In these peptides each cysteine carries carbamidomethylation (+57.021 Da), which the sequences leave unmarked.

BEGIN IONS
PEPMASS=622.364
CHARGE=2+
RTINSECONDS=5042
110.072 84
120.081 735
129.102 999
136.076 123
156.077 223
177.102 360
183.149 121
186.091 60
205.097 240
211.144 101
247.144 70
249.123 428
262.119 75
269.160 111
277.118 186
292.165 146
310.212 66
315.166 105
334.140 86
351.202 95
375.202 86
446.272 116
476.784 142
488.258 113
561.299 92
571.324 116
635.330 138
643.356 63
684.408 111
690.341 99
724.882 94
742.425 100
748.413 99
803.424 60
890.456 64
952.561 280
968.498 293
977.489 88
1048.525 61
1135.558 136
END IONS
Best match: YKPLVNFILH
Confidence in the match: almost certain
Elemental formula: C62H94N14O13
Calculated mass: 1242.7125 Da
Share of listed intensity explained: 35%
Cleavages seen: 5 of 9
Source protein: Phosphomannomutase (A0A0F7SI10)
Residues: 113-122
Protein's organism: Phaffia rhodozyma
Precursor neutral mass: 1242.713 Da
Peptide ends: one end was not made by the enzyme
Residues whose order the peaks leave open: Y1-K2, P3-L4, N6-I8
Identified fragments: 110.07 is imm H; 120.08 is imm F; 136.08 is imm Y; 156.08 is y1; 269.16 is y2; 292.17 is b2; 310.21 is int. PLV; 375.20 is int. NFI; 476.78 is y8++; 571.32 is int. PLVNF; 643.36 is y5; 684.41 is int. PLVNFI; 742.43 is y6; 952.56 is y8

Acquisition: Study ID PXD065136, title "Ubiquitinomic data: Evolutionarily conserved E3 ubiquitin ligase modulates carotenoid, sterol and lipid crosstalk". Species: Phaffia rhodozyma. Recorded for this sample: strain: CBS 6938; genotype: wild type; material: cells; time: 12 h culture; extract: K-ε-GG ubiquitin remnant peptide enrichment. Proteolysis was carried out with trypsin. Instrument and fragmentation method: Q Exactive HF-X, HCD.